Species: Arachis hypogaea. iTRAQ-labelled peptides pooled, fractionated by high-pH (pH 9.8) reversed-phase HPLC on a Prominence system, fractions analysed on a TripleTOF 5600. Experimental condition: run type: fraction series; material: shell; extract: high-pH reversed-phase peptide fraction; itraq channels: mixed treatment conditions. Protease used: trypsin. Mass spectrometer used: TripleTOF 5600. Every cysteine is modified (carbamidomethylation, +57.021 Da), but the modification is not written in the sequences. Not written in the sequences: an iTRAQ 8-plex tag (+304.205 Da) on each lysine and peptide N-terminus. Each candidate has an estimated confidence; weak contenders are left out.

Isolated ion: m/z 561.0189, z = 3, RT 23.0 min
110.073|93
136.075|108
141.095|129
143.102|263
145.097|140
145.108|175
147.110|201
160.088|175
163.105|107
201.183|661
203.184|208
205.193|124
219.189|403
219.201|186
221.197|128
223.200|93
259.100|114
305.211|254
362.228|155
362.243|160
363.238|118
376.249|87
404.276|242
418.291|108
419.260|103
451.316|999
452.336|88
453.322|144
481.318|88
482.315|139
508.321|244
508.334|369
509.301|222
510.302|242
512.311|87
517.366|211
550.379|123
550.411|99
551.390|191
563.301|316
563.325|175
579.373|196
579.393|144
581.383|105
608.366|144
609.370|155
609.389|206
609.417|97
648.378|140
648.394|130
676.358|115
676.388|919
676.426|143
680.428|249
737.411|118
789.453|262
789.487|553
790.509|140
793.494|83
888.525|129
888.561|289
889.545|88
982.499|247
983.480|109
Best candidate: NSGLLVLTAGK [0.99]
Modifications: only the fixed ones; Elemental formula: C61[13C]14H133N19[15N]2O21; Calculated monoisotopic mass: 1680.0395 Da; Matched intensity: 34%; Backbone bonds with an ion: 9 of 10; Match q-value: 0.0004; Neutral mass: 1680.035 Da; Order not fixed by the main ion series: S2-G3
Ion assignments: 305.211 (cleaved tag) | 419.260 (b1) | 451.316 (y1) | 508.334 (y2) | 563.301 (b3) | 579.373 (y3) | 648.394 (a4) | 676.388 (b4) | 680.428 (y4) | 789.487 (b5) | 793.494 (y5) | 888.561 (b6)